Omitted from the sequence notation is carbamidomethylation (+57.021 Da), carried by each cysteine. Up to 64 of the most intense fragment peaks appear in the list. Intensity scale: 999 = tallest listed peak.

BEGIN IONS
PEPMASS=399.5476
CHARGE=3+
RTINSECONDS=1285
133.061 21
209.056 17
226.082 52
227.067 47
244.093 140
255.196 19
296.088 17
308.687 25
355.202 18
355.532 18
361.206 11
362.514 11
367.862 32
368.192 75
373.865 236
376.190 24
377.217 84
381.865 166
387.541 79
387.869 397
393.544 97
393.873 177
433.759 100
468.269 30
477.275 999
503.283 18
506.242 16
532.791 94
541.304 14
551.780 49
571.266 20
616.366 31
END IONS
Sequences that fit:
  DQSIHIENLK [0.99]
Elemental formula: C51H85N15O18
Backbone bonds with an ion: 6 of 9
Observed mass: 1195.621 Da
Peak annotations:
226.082,b2-H2O
227.067,b2-NH3
244.093,b2
308.687,y5 2+
361.206,y9 3+
377.217,y6 2+
393.544,parent-H2O 3+
393.873,parent-NH3 3+
433.759,y7 2+
468.269,y8-H2O 2+
477.275,y8 2+
503.283,y4
532.791,y9-NH3 2+
541.304,y9 2+
616.366,y5

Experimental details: Species: Staphylococcus aureus. Activity-based protein profiling was used to find active retaining glycosidases in methicillin-resistant Staphylococcus aureus as possible drug targets. Live USA300 JE2 cells were labelled with a cocktail of three biotinylated glycosidase probes or with DMSO vehicle, in three biological replicates, and the probe-bound proteins were enriched on streptavidin and identified by LC-MS/MS. Candidate enzymes were then tested by CRISPRi silencing for growth, biofilm formation and virulence. The sample: strain: USA300 JE2; material: cells; medium: tryptic soy agar with 100 mM MgCl2; time: 24 h growth; extract: streptavidin enrichment of probe-labelled proteins. Peptides were produced with trypsin as the protease. Spectra were acquired by CID fragmentation; the instrument was LTQ Orbitrap.